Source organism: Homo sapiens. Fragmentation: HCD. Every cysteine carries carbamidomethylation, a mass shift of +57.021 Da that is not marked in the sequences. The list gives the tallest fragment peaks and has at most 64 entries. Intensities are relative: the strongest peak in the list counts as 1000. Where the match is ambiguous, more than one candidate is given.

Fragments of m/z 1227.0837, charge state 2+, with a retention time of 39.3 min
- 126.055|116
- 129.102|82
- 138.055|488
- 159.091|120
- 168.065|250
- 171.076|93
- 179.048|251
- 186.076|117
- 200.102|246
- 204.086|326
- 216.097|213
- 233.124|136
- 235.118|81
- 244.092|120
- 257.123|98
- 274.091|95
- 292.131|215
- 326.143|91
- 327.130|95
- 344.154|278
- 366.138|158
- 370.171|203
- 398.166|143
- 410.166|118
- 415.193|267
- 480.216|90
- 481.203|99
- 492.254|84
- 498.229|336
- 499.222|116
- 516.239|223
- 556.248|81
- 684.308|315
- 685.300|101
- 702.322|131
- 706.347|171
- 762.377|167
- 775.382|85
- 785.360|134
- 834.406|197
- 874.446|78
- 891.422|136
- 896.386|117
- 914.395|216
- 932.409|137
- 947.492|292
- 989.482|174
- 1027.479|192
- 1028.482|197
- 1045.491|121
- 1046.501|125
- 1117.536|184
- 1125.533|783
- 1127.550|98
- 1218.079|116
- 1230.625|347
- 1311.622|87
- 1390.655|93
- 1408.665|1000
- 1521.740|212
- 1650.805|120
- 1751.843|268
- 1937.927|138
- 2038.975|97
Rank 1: SGAQATWTELPWPHEKVDGALC
Probability: 99%
Modifications: only the fixed ones | Chemical formula: C109H161N29O34S | Theoretical neutral mass: 2452.1481 Da | Mass error: +1.9 ppm | Bonds covered: 15 of 21 | Protein: Hemopexin (HPX, P02790)
Identified fragments:
- 126.055|116 [?]
- 129.102|82 [?]
- 138.055|488 [?]
- 159.091|120 [imm(W)]
- 168.065|250 [?]
- 171.076|93 [?]
- 179.048|251 [y1]
- 186.076|117 [?]
- 200.102|246 [int(AQ)]
- 204.086|326 [?]
- 216.097|213 [b3]
- 233.124|136 [?]
- 235.118|81 [int(PH)]
- 244.092|120 [int(DGA)]
- 257.123|98 [int(GAQ)]
- 274.091|95 [?]
- 292.131|215 [y2]
- 326.143|91 [b4-H2O]
- 327.130|95 [b4-NH3]
- 344.154|278 [b4]
- 366.138|158 [?]
- 370.171|203 [?]
- 398.166|143 [b5-NH3]
- 410.166|118 [?]
- 415.193|267 [b5]
- 480.216|90 [?]
- 481.203|99 [?]
- 492.254|84 [int(PHEK)]
- 498.229|336 [b6-H2O]
- 499.222|116 [b6-NH3]
- 516.239|223 [b6]
- 556.248|81 [?]
- 684.308|315 [b7-H2O]
- 685.300|101 [b7-NH3]
- 702.322|131 [b7]
- 706.347|171 [int(PHEKVD)]
- 762.377|167 [y7]
- 775.382|85 [int(PWPHEK)]
- 785.360|134 [b8-H2O]
- 834.406|197 [?]
- 874.446|78 [?]
- 891.422|136 [y8]
- 896.386|117 [?]
- 914.395|216 [b9-H2O]
- 932.409|137 [b9]
- 947.492|292 [?]
- 989.482|174 [?]
- 1027.479|192 [b10-H2O]
- 1028.482|197 [y9]
- 1045.491|121 [b10]
- 1046.501|125 [y18-H2O^2+]
- 1117.536|184 [?]
- 1125.533|783 [y10]
- 1127.550|98 [?]
- 1218.079|116 [parent-H2O^2+]
- 1230.625|347 [?]
- 1311.622|87 [y11]
- 1390.655|93 [y12-H2O]
- 1408.665|1000 [y12]
- 1521.740|212 [y13]
- 1650.805|120 [y14]
- 1751.843|268 [y15]
- 1937.927|138 [y16]
- 2038.975|97 [y17]